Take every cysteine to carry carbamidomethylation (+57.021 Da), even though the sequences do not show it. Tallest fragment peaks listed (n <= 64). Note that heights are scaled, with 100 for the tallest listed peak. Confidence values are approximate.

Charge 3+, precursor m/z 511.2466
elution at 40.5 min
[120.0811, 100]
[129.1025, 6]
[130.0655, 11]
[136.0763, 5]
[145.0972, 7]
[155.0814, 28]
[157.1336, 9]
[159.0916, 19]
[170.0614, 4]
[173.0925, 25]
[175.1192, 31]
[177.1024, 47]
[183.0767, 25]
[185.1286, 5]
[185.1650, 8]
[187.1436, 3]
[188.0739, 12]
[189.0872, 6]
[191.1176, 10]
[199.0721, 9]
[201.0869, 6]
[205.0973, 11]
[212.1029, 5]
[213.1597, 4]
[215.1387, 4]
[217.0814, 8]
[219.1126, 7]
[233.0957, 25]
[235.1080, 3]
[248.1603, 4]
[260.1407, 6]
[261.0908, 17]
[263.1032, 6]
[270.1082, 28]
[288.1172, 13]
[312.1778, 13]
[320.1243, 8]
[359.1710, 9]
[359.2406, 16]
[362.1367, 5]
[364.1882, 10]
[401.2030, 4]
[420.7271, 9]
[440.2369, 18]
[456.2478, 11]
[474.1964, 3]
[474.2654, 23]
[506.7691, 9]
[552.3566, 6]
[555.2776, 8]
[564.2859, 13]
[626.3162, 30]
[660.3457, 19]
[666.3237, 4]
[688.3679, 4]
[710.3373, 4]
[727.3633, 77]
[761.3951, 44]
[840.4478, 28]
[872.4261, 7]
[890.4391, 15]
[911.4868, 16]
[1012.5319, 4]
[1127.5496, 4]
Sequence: EAGFDTAITWQHR
Est. probability: 99%
Mods: none | Mass error: -2.3 ppm | Share of listed intensity explained: 67% | Bonds covered: 10 of 12 | Taxon: Frankia alni | Observed mass: 1530.718 Da | Order taken from the database: E1-A2, G3-F4
Annotation:
* 120.0811 = immonium F
* 727.3633 = y5+
* 177.1024 = int GF-CO
* 175.1192 = y1+
* 626.3162 = y4+
* 840.4478 = y6+
* 270.1082 = int DTA-H2O
* 183.0767 = b2-H2O+
* 173.0925 = a2+
* 159.0916 = immonium W
* 440.2369 = y3+
* 911.4868 = y7+
* 564.2859 = y9++
* 312.1778 = y2+
* 288.1172 = int DTA
* 205.0973 = int GF
* 456.2478 = y7++
* 364.1882 = y5++
* 420.7271 = y6++
* 506.7691 = y8++
* 199.0721 = int DT-H2O
* 157.1336 = int AI-CO
* 217.0814 = int DT
* 555.2776 = y9-H2O++
* 320.1243 = int GFD
* 189.0872 = int DT-CO
* 263.1032 = int FD
* 201.0869 = b2+
* 185.1286 = int AI
* 215.1387 = int IT
* 710.3373 = y5-NH3+
* 1012.5319 = y8+
* 666.3237 = y11++
* 1127.5496 = y9+
* 401.2030 = int DTAI
* 187.1436 = int IT-CO
* 235.1080 = int FD-CO
Probable second peptide in the scan: METWDAIR (2+, m/z 511.24): b2+ 261.0908, y3+ 359.2406, b3+ 362.1367, y4+ 474.2654, y5+ 660.3457, y6+ 761.3951, y7+ 890.4391

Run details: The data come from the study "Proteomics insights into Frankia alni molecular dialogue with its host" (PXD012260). The sample was prepared from Frankia alni ACN14a. Protein digestion was performed with trypsin. The instrument was Q Exactive.